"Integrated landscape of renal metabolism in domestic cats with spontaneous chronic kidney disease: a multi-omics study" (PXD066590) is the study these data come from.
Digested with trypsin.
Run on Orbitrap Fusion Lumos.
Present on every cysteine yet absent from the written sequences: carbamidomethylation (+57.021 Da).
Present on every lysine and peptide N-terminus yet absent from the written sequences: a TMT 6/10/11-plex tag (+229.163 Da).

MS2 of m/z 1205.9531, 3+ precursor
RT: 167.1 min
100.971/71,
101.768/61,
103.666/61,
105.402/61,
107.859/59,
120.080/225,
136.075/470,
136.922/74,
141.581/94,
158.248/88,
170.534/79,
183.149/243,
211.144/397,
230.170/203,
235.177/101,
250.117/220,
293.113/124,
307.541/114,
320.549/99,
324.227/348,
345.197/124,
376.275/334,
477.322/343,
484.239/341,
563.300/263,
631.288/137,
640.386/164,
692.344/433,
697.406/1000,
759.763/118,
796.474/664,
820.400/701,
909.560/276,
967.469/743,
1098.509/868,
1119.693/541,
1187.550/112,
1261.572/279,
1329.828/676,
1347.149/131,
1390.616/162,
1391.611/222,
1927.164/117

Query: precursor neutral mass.
3614.837 Da, found by subtracting 1.00728 from the m/z and multiplying the difference by 3.

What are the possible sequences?
1. DFAEQFMYEYSINYGQAPLPLLVGYTK: 99%

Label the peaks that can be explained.
y4: 697.406
b7: 1098.509
b6: 967.469
b5: 820.400
y10: 1329.828
y5: 796.474
y8: 1119.693
immonium Y: 136.075
b4: 692.344
PL internal: 211.144
LPL internal: 324.227
y2: 477.322
y1: 376.275
b8: 1261.572
y6: 909.560
b3: 563.300
PL-CO internal: 183.149
immonium F: 120.080
b9 isotope: 1391.611
intact tag: 230.170
y3: 640.386
b9: 1390.616
YE internal: 293.113
b1: 345.197

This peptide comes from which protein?
Vitamin D-binding protein (GC, A0ABI7XRM3), residues 154 to 180.